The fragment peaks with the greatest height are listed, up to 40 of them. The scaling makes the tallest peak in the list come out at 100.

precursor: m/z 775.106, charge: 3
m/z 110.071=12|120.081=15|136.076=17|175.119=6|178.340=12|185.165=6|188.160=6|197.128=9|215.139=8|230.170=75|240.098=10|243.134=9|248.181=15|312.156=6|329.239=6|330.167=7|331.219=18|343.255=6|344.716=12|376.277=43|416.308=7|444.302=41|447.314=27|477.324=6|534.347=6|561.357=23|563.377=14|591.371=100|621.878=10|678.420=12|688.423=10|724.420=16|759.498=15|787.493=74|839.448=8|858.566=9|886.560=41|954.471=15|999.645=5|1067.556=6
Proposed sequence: [TMT6plex]-TLFPVVLEQLDDYNAK[TMT6plex] (confidence 99%)
Molecular formula: C102[13C]8H173N21[15N]2O31; Explained intensity: 81%; Backbone bonds with an ion: 14 of 15; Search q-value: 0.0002; Taxon: Homo sapiens; Neutral mass: 2322.296 Da
Peak labels:
- b3, 591.371
- whole tag, 230.170
- b5, 787.493
- y1, 376.277
- b6, 886.560
- b2, 444.302
- y2, 447.314
- y3, 561.357
- b1, 331.219
- immonium Y, 136.076
- y4, 724.420
- y6, 954.471
- a5, 759.498
- immonium F, 120.081
- a3, 563.377
- b4, 688.423
- internal LE, 243.134
- a6, 858.566
- internal PV, 197.128
- y5, 839.448
- internal LE-CO, 215.139
- a2, 416.308
- y7, 1067.556
- b7, 999.645

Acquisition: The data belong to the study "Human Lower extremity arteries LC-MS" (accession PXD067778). The specimen is from Homo sapiens. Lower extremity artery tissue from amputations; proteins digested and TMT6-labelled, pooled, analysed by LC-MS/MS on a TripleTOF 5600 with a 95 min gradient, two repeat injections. Conditions of this sample: material: lower extremity artery. The peptides come from proteins digested with trypsin. MS instrument: TripleTOF 5600 | fragmentation: HCD.